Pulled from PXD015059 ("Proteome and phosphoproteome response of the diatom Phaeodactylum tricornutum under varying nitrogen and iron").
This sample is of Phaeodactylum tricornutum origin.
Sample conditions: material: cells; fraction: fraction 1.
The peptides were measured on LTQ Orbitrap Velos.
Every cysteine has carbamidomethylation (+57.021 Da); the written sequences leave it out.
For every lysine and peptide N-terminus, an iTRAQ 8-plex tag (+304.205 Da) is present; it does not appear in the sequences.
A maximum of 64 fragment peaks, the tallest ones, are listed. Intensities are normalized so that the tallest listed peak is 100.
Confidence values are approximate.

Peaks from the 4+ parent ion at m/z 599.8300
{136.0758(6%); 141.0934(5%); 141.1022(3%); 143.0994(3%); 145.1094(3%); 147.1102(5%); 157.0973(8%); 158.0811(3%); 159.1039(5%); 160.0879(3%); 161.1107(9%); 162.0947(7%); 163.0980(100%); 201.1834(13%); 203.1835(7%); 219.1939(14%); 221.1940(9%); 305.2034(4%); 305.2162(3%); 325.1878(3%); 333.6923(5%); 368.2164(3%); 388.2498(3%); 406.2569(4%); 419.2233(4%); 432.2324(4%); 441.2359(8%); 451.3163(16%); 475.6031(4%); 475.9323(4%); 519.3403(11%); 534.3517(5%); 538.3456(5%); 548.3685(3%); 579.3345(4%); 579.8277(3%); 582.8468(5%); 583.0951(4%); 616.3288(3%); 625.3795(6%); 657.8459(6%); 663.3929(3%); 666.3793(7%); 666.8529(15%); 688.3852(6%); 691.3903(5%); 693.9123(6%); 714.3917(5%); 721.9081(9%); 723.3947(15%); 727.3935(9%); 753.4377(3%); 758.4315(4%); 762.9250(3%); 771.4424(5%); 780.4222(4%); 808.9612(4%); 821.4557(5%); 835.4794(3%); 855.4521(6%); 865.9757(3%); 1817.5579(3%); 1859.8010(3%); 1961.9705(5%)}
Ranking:
- TLM(ox)NTEKVQEM(ox)K, 90%
Modified residues: oxidation on M3 and oxidation on M11
Molecular formula: C81[13C]21H178N25[15N]3O32S2
Mass error: -12.9 ppm
Observed mass: 2395.291 Da
Stretches of unproven order: E10-M11
Labelled peaks:
{136.0758(6%) [unknown]; 141.0934(5%) [unknown]; 141.1022(3%) [unknown]; 143.0994(3%) [unknown]; 145.1094(3%) [unknown]; 147.1102(5%) [unknown]; 157.0973(8%) [unknown]; 158.0811(3%) [unknown]; 159.1039(5%) [unknown]; 160.0879(3%) [unknown]; 161.1107(9%) [unknown]; 162.0947(7%) [unknown]; 163.0980(100%) [unknown]; 201.1834(13%) [unknown]; 203.1835(7%) [unknown]; 219.1939(14%) [unknown]; 221.1940(9%) [unknown]; 305.2034(4%) [unknown]; 305.2162(3%) [whole tag]; 325.1878(3%) [unknown]; 333.6923(5%) [unknown]; 368.2164(3%) [unknown]; 388.2498(3%) [unknown]; 406.2569(4%) [b(1)]; 419.2233(4%) [y(4)-H2O 2+]; 432.2324(4%) [unknown]; 441.2359(8%) [unknown]; 451.3163(16%) [y(1)]; 475.6031(4%) [unknown]; 475.9323(4%) [unknown]; 519.3403(11%) [b(2)]; 534.3517(5%) [y(2)-CH4SO]; 538.3456(5%) [unknown]; 548.3685(3%) [unknown]; 579.3345(4%) [unknown]; 579.8277(3%) [unknown]; 582.8468(5%) [unknown]; 583.0951(4%) [unknown]; 616.3288(3%) [unknown]; 625.3795(6%) [unknown]; 657.8459(6%) [unknown]; 663.3929(3%) [y(3)-CH4SO]; 666.3793(7%) [b(3)]; 666.8529(15%) [unknown]; 688.3852(6%) [unknown]; 691.3903(5%) [unknown]; 693.9123(6%) [y(6) 2+]; 714.3917(5%) [unknown]; 721.9081(9%) [b(7) 2+]; 723.3947(15%) [unknown]; 727.3935(9%) [y(3)]; 753.4377(3%) [unknown]; 758.4315(4%) [y(7) 2+]; 762.9250(3%) [b(8)-NH3 2+]; 771.4424(5%) [b(8) 2+]; 780.4222(4%) [b(4)]; 808.9612(4%) [y(8) 2+]; 821.4557(5%) [unknown]; 835.4794(3%) [b(9) 2+]; 855.4521(6%) [y(4)]; 865.9757(3%) [y(9) 2+]; 1817.5579(3%) [unknown]; 1859.8010(3%) [unknown]; 1961.9705(5%) [unknown]}